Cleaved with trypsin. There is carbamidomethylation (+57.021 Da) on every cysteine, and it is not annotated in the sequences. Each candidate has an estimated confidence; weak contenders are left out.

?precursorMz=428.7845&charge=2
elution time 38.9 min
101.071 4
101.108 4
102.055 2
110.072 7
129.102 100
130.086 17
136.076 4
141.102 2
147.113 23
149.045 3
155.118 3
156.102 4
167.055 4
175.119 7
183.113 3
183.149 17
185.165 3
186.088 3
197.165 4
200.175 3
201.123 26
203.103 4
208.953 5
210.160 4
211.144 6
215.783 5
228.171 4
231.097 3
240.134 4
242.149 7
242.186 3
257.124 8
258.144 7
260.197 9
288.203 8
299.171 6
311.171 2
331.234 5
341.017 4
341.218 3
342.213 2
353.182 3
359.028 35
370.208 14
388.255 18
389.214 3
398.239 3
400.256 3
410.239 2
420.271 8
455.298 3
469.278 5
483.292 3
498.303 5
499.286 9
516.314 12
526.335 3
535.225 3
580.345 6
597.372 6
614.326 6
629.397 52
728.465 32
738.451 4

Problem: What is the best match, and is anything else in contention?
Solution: KVIQGALK
Assignment confidence: 0.99
Other candidates: n/a

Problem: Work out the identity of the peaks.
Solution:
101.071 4 imm(Q)
101.108 4 a_1
102.055 2 n/a
110.072 7 n/a
129.102 100 y_1-H2O
130.086 17 y_1-NH3
136.076 4 n/a
141.102 2 n/a
147.113 23 y_1
149.045 3 n/a
155.118 3 n/a
156.102 4 n/a
167.055 4 n/a
175.119 7 n/a
183.113 3 n/a
183.149 17 n/a
185.165 3 n/a
186.088 3 n/a
197.165 4 n/a
200.175 3 a_2
201.123 26 n/a
203.103 4 n/a
208.953 5 n/a
210.160 4 b_2-H2O
211.144 6 b_2-NH3
215.783 5 n/a
228.171 4 b_2
231.097 3 n/a
240.134 4 n/a
242.149 7 internal-GAL
242.186 3 y_2-H2O
257.124 8 internal-QGA
258.144 7 n/a
260.197 9 y_2
288.203 8 n/a
299.171 6 internal-IQG
311.171 2 n/a
331.234 5 y_3
341.017 4 n/a
341.218 3 internal-VIQ
342.213 2 n/a
353.182 3 n/a
359.028 35 n/a
370.208 14 internal-IQGA
388.255 18 y_4
389.214 3 n/a
398.239 3 internal-VIQG
400.256 3 n/a
410.239 2 n/a
420.271 8 prec-NH3++
455.298 3 n/a
469.278 5 n/a
483.292 3 n/a
498.303 5 n/a
499.286 9 y_5-NH3
516.314 12 y_5
526.335 3 b_5
535.225 3 n/a
580.345 6 b_6-NH3
597.372 6 b_6
614.326 6 n/a
629.397 52 y_6
728.465 32 y_7
738.451 4 n/a

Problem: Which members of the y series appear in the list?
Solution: y1, y2, y3, y4, y5, y6 and y7.

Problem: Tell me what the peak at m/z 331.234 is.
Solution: m/z 331.234 represents y_3, namely the last 3 residues (ALK), charge 1+.

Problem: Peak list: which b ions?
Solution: b2, b5 and b6.

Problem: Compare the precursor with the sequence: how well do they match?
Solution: The mass error is +0.3 ppm, as the calculated m/z is 428.7844.